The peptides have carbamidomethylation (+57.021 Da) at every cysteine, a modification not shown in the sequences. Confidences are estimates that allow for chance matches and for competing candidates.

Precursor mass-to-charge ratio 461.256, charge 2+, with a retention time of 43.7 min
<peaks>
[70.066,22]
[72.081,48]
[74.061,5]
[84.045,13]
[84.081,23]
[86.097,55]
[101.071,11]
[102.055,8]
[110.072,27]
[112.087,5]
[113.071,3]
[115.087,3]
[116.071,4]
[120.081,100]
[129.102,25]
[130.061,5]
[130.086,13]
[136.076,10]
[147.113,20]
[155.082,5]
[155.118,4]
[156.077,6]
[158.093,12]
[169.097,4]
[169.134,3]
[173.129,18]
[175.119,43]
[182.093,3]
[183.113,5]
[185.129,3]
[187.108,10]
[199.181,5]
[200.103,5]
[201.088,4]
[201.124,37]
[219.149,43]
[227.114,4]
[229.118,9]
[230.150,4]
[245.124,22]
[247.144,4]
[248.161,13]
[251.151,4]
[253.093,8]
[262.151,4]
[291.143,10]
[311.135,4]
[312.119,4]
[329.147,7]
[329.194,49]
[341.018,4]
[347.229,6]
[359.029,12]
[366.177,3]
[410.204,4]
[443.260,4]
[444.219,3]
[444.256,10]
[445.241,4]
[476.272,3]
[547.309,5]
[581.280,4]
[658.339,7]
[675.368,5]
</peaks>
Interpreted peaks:
147.113 → y1 +K
248.161 → y2 +T
347.229 → y3 +V
476.272 → y4 +E
547.309 → y5 +A
675.368 → y6 +Q
247.144 → b2 +FV
129.102 → y1-H2O
130.086 → y1-NH3
230.150 → y2-H2O
658.339 → y6-NH3
219.149 → a2
311.135 → int. QAE-H2O
329.147 → int. QAE
72.081 → immonium V
74.061 → immonium T
84.045 → immonium E-H2O
84.081 → immonium K-NH3
101.071 → immonium Q
102.055 → immonium E
120.081 → immonium F
Candidate: FVQAEVTK
Probability: 0.95
Competing matches: nothing close
Chemical formula: C42H68N10O13
Cleavages seen: 6 of 7
From protein: Type II NADH:quinone oxidoreductase (SAV0941, Q99VE0)
Cleavage: one end was not made by the enzyme
Order not shown by the fragments: F1-V2

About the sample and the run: This one is from Staphylococcus aureus. Recorded for this sample: strain: SA191REV (sequence type 239); material: cells; medium: LB. Digest: trypsin. Which instrument? Q Exactive HF.